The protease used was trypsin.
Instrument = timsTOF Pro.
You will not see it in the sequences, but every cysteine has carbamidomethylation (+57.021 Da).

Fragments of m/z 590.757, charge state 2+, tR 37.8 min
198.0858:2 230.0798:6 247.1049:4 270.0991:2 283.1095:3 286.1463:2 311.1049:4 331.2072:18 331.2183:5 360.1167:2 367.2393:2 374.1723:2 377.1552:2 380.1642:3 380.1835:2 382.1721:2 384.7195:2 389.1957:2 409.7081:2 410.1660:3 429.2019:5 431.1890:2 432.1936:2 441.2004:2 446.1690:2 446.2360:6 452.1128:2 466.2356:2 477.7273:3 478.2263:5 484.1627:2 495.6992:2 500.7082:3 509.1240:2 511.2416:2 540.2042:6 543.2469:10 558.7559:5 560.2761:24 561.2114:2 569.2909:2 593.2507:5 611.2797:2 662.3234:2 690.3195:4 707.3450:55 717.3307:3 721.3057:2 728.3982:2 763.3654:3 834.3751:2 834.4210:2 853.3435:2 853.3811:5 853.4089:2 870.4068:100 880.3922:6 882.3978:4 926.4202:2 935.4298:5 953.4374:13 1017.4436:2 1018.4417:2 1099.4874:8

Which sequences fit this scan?
YM[Oxidation]YFNDVGR
Assignment confidence: confident

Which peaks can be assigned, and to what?
y3 = 331.2072; y4 = 446.2360; y5 = 560.2761; y6 = 707.3450; y7 = 870.4068; y8 = 1017.4436; b2 = 311.1049; y5-NH3 = 543.2469; y6-NH3 = 690.3195; y7-NH3 = 853.3811; y8-NH3^2 = 500.7082; b2-CH4SO = 247.1049; a2 = 283.1095; a3 = 446.1690; precursor-CH4SO^2 = 558.7559; internal YFND = 540.2042; y8+i = 1018.4417

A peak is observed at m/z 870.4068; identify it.
m/z 870.4068 is due to y7, that is, the last 7 residues (YFNDVGR), charge 1+.

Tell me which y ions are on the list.
y3, y4, y5, y6, y7 and y8.